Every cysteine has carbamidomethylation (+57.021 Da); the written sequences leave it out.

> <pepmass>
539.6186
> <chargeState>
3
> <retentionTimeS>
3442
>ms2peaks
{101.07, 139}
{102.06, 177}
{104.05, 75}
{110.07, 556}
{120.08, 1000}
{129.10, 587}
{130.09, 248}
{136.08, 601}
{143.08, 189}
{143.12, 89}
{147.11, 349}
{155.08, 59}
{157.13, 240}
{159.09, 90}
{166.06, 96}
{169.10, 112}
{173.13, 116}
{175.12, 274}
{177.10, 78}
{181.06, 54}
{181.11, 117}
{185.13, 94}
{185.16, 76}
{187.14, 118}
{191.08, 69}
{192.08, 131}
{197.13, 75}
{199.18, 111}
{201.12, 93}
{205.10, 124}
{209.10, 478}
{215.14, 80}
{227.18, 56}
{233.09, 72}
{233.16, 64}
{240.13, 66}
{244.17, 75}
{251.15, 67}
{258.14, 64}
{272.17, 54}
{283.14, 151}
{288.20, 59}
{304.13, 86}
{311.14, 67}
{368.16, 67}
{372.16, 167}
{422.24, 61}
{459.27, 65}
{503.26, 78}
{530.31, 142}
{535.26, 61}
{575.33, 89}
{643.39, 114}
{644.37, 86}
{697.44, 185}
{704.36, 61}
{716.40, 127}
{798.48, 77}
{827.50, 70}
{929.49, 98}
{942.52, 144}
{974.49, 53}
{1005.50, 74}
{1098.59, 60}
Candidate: AHYFGVGGGVHLFQK
Conf.: 90%
Modifications: none; Monoisotopic mass: 1615.8259 Da; Precursor mass error: +5.0 ppm; Intensity explained: 54%; Backbone bonds with an ion: 6 of 14; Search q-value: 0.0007; Protein: Histidine protein methyltransferase 1 homolog (METTL18, O95568); Protein positions: 325-339; Taxon: Homo sapiens
Assignments:
immonium Q: 101.07
immonium H: 110.07
immonium F: 120.08
y1-H2O: 129.10
y1-NH3: 130.09
immonium Y: 136.08
y1: 147.11
int FG-CO: 177.10
a2: 181.11
int FG: 205.10
b2: 209.10
int HL: 251.15
y2-NH3: 258.14
int YF-CO: 283.14
int YF: 311.14
int YFG: 368.16
b3: 372.16
y3: 422.24
y9: 942.52
y11: 1098.59

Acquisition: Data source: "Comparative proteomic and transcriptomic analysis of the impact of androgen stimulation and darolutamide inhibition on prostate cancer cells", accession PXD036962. This one is from Homo sapiens. Recorded for this sample: strain: VCaP; material: prostate cancer cell line. Proteins were digested with trypsin. The fragmentation method was HCD, and the measurements were made on Q Exactive Plus.